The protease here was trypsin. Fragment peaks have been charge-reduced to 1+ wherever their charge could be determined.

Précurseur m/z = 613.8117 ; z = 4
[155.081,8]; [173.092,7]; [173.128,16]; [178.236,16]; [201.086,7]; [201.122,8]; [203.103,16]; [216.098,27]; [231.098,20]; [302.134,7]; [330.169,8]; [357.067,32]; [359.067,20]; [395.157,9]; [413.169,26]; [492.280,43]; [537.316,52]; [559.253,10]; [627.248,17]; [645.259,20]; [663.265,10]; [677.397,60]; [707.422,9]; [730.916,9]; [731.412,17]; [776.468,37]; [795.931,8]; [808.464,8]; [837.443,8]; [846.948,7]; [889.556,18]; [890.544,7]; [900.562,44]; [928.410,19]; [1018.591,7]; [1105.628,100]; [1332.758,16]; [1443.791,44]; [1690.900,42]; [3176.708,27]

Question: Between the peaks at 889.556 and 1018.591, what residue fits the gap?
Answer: The gap equals 129.035 and corresponds to glutamate (E), which has a residue mass of 129.043.

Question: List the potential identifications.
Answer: EAETMTVTEQNLSELVGKPTFK (secure, 99%)

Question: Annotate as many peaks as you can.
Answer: 492.280 (y4); 677.397 (y6); 776.468 (y7); 889.556 (y8); 1018.591 (y9); 1105.628 (y10); 1332.758 (y12); 730.916 (y13(2+)); 1690.900 (y15); 201.086 (b2); 663.265 (b6); 1443.791 (y13-NH3); 837.443 (y15-NH3(2+)); 413.169 (b4-H2O); 645.259 (b6-H2O); 173.092 (a2); 302.134 (a3); 173.128 (internal TV-CO); 201.122 (internal TV); 203.103 (internal ET-CO); 231.098 (internal ET)

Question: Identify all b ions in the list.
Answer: b2 and b6.

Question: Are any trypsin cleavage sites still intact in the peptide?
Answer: Zero.